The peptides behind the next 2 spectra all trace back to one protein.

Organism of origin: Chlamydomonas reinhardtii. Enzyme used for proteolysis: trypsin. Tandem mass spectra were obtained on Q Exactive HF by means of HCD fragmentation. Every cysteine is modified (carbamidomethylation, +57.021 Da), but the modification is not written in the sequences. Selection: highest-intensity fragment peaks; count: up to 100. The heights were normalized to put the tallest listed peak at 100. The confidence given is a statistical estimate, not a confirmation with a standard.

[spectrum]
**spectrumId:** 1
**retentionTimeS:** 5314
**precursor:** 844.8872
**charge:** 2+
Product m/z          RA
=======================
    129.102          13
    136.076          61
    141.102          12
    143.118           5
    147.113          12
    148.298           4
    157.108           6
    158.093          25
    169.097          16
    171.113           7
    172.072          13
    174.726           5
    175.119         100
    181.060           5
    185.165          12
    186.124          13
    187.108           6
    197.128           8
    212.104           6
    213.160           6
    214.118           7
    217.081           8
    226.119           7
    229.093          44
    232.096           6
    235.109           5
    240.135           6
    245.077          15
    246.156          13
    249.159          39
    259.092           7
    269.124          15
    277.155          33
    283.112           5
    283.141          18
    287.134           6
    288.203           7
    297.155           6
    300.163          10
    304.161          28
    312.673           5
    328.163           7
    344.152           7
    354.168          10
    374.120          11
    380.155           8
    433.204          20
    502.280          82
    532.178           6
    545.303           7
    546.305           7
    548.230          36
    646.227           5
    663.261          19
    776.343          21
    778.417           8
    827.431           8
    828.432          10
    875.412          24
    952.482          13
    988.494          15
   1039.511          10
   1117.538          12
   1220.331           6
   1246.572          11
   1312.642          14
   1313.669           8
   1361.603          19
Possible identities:
1. GGNVDEELVIDDEER | 99%
Peaks accounted for:
m/z 175.12: y1
m/z 304.16: y2
m/z 433.20: y3
m/z 548.23: y4
m/z 663.26: y5
m/z 776.34: y6
m/z 875.41: y7
m/z 988.49: y8
m/z 1117.54: y9
m/z 1246.57: y10
m/z 1361.60: y11
m/z 229.09: b3
m/z 328.16: b4
m/z 157.11: y1-H2O
m/z 158.09: y1-NH3
m/z 287.13: y2-NH3
m/z 646.23: y5-NH3
m/z 374.12: internal-DEE
Likely interfering peptide: YLVATTSSSGQAYIAR, 2+, precursor 844.45. Ions: y2 246.16, b2 277.16, y7 778.42, y9 952.48, y10 1039.51, y13 1312.64

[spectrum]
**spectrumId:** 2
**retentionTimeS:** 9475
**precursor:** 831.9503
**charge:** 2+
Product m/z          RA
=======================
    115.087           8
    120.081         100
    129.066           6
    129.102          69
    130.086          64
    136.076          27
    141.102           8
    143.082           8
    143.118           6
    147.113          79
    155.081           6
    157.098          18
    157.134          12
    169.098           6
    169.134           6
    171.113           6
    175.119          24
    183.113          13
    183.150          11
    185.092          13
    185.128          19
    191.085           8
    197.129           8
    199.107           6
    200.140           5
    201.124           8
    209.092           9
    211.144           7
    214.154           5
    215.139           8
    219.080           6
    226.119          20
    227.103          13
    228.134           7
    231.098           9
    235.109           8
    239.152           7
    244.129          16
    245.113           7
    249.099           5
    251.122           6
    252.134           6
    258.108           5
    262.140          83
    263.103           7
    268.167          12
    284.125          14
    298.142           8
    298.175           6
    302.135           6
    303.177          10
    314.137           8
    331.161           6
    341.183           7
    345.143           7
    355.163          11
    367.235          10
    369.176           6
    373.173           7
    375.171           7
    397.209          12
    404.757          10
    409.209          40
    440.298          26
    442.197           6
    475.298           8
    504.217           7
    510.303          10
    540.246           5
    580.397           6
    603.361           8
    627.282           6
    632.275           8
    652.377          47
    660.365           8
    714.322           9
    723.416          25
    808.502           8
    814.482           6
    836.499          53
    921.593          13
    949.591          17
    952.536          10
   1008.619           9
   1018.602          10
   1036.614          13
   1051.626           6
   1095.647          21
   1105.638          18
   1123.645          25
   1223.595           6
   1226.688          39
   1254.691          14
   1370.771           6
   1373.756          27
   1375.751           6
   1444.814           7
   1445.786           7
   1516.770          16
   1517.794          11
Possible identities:
1. LAVRPDALLSSMFDK | 99%
Peaks accounted for:
m/z 147.11: y1
m/z 262.14: y2
m/z 409.21: y3
m/z 540.25: y4
m/z 627.28: y5
m/z 1223.60: y11
m/z 185.13: b2
m/z 440.30: b4
m/z 652.38: b6
m/z 723.42: b7
m/z 836.50: b8
m/z 949.59: b9
m/z 475.30: b9^2
m/z 1036.61: b10
m/z 1123.65: b11
m/z 1254.69: b12
m/z 1516.77: b14
m/z 129.10: y1-H2O
m/z 130.09: y1-NH3
m/z 244.13: y2-H2O
m/z 245.11: y2-NH3
m/z 1018.60: b10-H2O
m/z 510.30: b10-NH3^2
m/z 1105.64: b11-H2O
m/z 157.13: a2
m/z 808.50: a8
m/z 921.59: a9
m/z 1008.62: a10
m/z 1095.65: a11
m/z 1226.69: a12
m/z 143.12: internal-AV-CO
m/z 171.11: internal-AV
m/z 183.11: internal-LS-H2O
m/z 191.09: internal-SM-CO
m/z 201.12: internal-LS
m/z 219.08: internal-SM
m/z 235.11: internal-FD-CO
m/z 263.10: internal-FD
m/z 284.13: internal-PDA
m/z 397.21: internal-PDAL
m/z 120.08: imm(F)

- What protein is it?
  MIR domain-containing protein (CHLRE_16g665450v5, A0A2K3CTW4).